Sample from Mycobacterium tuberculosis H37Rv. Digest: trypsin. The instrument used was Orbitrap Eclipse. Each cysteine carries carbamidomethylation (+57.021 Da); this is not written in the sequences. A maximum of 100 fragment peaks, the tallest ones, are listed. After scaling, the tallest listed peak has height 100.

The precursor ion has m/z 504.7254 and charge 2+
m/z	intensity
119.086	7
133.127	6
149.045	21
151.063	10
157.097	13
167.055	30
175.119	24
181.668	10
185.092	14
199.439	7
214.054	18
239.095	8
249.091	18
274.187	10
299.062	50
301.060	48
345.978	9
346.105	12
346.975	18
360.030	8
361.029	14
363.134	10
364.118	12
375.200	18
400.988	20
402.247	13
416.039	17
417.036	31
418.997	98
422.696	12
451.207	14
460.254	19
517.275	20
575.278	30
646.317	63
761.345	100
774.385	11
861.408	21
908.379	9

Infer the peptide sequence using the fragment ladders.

The precursor has m/z 504.7254 and charge 2+, which gives a neutral mass of 1007.436 Da.

y-ion ladder, read starting at the C-terminus, from H2O plus a proton (19.018):
y1 175.119: +156.101 = R
y2 274.187: +99.068 = V
y3 402.247: +128.060 = Q
y4 517.275: +115.028 = D
y5 646.317: +129.042 = E
y7 861.408: +215.091 = a gap, perhaps N + T, or Q + S
From the last y ion up to MH+: 147.04 = M(+15.99)

These steps get as far as M(ox)<gap 215.091>EDQVR, leaving the gaps open.

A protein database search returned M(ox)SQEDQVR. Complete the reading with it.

- SQ: calculated 215.091, observed 215.091
The whole peptide comes to 1007.434 Da, against 1007.436 measured.

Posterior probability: 99%
Peaks accounted for: 646.317 (y5); 175.119 (y1); 861.408 (y7); 517.275 (y4); 402.247 (y3); 346.105 (b3-NH3); 422.696 (y7-NH3(2+)); 274.187 (y2); 363.134 (b3)
Further peaks fit a co-eluting peptide: TM(ox)DAAEAER, charge 2, m/z 505.22; its peaks: 249.091 (b2); 364.118 (b3); 375.200 (y3); 575.278 (y5); 761.345 (y7); 908.379 (y8)